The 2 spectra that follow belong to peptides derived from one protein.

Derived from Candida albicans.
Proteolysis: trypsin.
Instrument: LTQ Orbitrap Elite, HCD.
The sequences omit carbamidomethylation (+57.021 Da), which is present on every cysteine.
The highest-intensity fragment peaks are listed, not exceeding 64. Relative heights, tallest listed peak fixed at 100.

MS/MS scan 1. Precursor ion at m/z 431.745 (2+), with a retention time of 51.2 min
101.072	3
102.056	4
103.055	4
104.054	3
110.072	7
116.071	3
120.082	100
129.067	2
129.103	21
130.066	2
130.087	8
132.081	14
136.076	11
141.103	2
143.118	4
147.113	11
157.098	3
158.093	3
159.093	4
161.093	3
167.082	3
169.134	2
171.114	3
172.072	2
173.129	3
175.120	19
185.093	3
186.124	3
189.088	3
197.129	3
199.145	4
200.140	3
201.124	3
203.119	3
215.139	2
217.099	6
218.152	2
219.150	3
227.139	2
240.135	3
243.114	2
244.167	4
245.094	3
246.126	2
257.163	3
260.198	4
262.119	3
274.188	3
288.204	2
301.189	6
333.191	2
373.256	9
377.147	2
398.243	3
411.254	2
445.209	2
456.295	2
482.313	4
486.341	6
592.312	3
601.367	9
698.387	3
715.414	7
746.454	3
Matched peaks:
120.082 Imm-F
158.093 y1-NH3
175.120 y1
199.145 int VV
245.094 b2-NH3
257.163 y2-NH3
262.119 b2
274.188 y2
301.189 y5++
373.256 y3
377.147 b3
486.341 y4
601.367 y5
698.387 y6-NH3
715.414 y6
Candidates:
* FNDIVVR, very strong, 99%

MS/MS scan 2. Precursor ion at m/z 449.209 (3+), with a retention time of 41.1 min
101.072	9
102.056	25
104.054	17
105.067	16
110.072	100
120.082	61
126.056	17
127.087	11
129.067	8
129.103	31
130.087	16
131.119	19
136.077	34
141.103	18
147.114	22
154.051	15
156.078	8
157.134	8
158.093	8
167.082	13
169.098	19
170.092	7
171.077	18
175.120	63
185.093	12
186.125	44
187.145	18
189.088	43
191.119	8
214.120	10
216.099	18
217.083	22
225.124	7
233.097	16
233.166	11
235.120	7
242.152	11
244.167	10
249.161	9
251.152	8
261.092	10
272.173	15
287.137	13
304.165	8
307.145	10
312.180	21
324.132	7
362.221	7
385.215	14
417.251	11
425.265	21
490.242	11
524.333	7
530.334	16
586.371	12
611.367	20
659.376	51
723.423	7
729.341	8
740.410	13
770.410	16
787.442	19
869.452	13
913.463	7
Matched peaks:
102.056 Imm-E
104.054 Imm-M
110.072 Imm-H
158.093 y1-NH3
175.120 y1
189.088 a2
217.083 b2
312.180 y2
425.265 y3
524.333 y4
611.367 y5
740.410 y6
869.452 y7
Candidates:
* SEEMEESVIHR, very strong, 99%

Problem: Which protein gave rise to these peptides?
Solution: Cullin (CDC53, Q5AJB7).

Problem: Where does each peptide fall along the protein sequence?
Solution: FNDIVVR (370-376), SEEMEESVIHR (470-480).

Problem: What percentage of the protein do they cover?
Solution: The covered part amounts to 18 of 752 residues (2%).